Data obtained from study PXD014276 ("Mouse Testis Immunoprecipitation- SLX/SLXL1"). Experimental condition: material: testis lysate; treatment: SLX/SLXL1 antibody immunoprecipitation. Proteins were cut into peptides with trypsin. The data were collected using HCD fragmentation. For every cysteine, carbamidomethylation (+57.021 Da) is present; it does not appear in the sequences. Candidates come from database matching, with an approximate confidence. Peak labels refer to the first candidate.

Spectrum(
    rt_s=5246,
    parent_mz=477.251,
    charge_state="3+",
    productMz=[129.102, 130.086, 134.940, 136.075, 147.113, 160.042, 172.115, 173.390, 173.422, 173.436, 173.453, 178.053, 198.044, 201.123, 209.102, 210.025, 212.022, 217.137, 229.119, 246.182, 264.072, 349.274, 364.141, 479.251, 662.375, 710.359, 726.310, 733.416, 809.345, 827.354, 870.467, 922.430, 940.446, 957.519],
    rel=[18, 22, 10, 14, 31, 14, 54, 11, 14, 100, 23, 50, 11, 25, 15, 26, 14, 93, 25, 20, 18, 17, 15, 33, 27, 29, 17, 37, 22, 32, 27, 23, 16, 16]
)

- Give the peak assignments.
  y1: 147.113
y2: 246.182
y6: 662.375
y7: 733.416
y8: 870.467
y9: 957.519
y9++: 479.251
y1-H2O: 129.102
y1-NH3: 130.086
a2: 217.137

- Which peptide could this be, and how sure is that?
  MIDLSHASDTLVK (near certain)

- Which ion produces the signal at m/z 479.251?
  m/z 479.251 is due to y9++, that is, the last 9 residues (SHASDTLVK), charge 2+.

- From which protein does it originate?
  Dipeptidase 3 (Dpep3, Q9DA79), residues 261 to 273.

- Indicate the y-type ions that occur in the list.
  y1, y2, y6, y7, y8 and y9.